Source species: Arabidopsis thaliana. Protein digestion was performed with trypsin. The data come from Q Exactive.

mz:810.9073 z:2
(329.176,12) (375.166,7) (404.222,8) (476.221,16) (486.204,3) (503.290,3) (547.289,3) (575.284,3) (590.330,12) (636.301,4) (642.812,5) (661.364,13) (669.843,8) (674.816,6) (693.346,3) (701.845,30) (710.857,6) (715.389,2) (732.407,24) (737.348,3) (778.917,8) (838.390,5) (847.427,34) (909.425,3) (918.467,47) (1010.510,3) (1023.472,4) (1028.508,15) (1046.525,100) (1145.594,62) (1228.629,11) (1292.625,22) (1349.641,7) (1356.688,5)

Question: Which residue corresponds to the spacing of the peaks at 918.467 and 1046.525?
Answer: Delta = 128.058; match: glutamine (Q) (residue mass 128.059).

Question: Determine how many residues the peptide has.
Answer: 16 residues.

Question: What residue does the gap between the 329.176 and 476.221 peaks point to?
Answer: gap=147.045; residue=methionine (M) with oxidation; residue mass=147.035

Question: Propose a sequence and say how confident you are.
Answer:
#1 TVQM(+15.99)VQADAASVGATR (confidence 0.99)

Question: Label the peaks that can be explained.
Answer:
y4	404.222
y5	503.290
y6	590.330
y7	661.364
y8	732.407
y9	847.427
y10	918.467
y11	1046.525
y12	1145.594
y13	1292.625
y14^2	710.857
b3	329.176
b4	476.221
b5	575.284
y11-H2O	1028.508
y13-CH4SO	1228.629
y14-CH4SO	1356.688
y14-H2O^2	701.845
a5	547.289

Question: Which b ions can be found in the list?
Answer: b3, b4 and b5.

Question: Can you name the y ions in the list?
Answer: y4, y5, y6, y7, y8, y9, y10, y11, y12, y13 and y14.

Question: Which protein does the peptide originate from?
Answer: Cell division protein FtsZ homolog 2-1, chloroplastic (FTSZ2-1, O82533), residues 434 to 449 (other genes whose proteins hold it: 1).

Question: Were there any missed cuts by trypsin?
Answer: No, none.